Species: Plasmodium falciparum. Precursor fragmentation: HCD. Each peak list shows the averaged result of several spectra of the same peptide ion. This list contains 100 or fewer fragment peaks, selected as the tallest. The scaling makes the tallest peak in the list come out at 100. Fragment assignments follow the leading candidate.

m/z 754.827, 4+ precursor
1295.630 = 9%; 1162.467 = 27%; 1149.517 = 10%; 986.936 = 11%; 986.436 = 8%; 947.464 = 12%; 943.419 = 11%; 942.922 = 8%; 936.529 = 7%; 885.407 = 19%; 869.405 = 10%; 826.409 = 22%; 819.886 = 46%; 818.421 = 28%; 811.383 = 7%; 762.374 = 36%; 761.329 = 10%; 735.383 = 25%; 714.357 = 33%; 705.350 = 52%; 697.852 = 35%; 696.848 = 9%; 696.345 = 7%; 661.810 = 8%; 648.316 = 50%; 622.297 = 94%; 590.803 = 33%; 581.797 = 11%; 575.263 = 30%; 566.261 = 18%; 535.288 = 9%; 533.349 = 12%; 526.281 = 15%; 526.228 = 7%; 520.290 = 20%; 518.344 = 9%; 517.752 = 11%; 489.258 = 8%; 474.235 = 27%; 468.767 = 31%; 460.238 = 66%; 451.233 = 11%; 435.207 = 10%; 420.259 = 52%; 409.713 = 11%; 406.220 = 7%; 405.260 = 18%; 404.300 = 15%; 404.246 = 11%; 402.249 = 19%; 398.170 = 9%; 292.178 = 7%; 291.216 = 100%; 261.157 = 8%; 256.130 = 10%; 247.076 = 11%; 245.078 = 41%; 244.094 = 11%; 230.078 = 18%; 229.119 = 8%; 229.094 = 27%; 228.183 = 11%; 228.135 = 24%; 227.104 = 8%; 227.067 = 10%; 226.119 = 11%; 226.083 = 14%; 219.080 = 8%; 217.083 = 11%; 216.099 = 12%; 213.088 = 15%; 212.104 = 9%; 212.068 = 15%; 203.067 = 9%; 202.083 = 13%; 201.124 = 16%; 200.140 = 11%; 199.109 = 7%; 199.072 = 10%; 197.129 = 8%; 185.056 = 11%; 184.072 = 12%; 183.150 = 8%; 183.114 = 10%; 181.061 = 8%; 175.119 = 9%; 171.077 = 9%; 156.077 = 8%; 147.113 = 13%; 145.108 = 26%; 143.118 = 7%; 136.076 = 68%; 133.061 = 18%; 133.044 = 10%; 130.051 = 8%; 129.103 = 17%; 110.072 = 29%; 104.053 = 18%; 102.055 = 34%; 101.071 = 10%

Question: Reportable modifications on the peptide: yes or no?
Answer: Yes. To be listed: an iTRAQ 4-plex tag on the N-terminus, phosphorylation on T6, an iTRAQ 4-plex tag on K18 and an iTRAQ 4-plex tag on K21.

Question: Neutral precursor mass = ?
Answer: (m/z − 1.00728) × 4 = 3015.279 Da.

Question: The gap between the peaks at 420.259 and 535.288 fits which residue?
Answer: Observed difference: 115.029. Matching residue: aspartate (D). Residue mass: 115.027.

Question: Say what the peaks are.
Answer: 291.22 y1 | 420.26 y2 | 535.29 y3 | 404.25 y4^2+ | 936.53 y5 | 468.77 y5^2+ | 526.28 y6^2+ | 590.80 y7^2+ | 1295.63 y8 | 648.32 y8^2+ | 697.85 y9^2+ | 762.37 y10^2+ | 819.89 y11^2+ | 885.41 y12^2+ | 942.92 y13^2+ | 986.44 y14^2+ | 292.18 b1 | 406.22 b2 | 622.30 b4 | 735.38 b5 | 402.25 y2-H2O | 581.80 y7-H2O^2+ | 489.26 b3-H2O | 818.42 b6-H3PO4 | 947.46 b7-H3PO4 | 1149.52 b9-H3PO4 | 185.06 int. SD-H2O | 199.07 int. TD-H2O | 201.12 int. DL-CO | 203.07 int. SD | 216.10 int. NT | 217.08 int. TD | 219.08 int. DM-CO | 227.07 int. DE-H2O | 229.12 int. DL | 245.08 int. DE | 247.08 int. DM | 102.06 imm E | 104.05 imm M | 145.11 whole tag | 943.42 y13^2+ isotope | 986.94 y14^2+ isotope

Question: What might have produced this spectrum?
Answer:
1. [iTRAQ4plex]-FNTDLT[Phospho]ESDMDEVDEDEK[iTRAQ4plex]DEK[iTRAQ4plex] - good, 95%

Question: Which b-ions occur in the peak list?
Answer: b1, b2, b4 and b5.

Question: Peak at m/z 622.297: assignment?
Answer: m/z 622.297 is b4: the first 4 residues (FNTD), charge 1+.

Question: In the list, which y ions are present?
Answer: y1, y2, y3, y4, y5, y6, y7, y8, y9, y10, y11, y12, y13 and y14.